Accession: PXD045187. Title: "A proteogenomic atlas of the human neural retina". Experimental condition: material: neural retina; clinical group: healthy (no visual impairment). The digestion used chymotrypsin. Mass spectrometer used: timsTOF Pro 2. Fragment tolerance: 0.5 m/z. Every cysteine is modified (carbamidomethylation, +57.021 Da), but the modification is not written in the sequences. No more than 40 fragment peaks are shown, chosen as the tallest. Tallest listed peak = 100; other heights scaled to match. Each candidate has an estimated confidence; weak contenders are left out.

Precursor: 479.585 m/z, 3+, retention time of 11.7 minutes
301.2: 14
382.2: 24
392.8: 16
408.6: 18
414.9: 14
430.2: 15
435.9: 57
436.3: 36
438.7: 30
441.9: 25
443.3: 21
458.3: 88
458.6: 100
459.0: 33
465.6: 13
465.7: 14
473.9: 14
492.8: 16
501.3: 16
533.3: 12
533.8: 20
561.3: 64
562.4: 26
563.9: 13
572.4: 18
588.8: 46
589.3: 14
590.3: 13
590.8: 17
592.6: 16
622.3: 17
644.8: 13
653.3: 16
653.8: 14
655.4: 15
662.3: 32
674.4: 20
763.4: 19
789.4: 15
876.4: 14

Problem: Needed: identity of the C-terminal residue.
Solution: Leucine or isoleucine [L/I].

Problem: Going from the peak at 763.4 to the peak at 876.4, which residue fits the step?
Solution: Here the gap is 113.0, a match for leucine or isoleucine (L/I) with its residue mass of 113.1.

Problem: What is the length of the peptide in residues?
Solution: Residue count: 12.

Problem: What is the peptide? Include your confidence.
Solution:
1) SREKM[Oxidation]DLTAKEL (confidence 99%)

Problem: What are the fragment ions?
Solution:
y5 561.3
y6 674.4
y7 789.4
b4 501.3
b6 763.4
b6^2+ 382.2
b7 876.4
b7^2+ 438.7
b10^2+ 588.8
b11^2+ 653.3
b11^3+ 435.9
y4-NH3 443.3
precursor-H2O^3+ 473.9
y5 iso1 562.4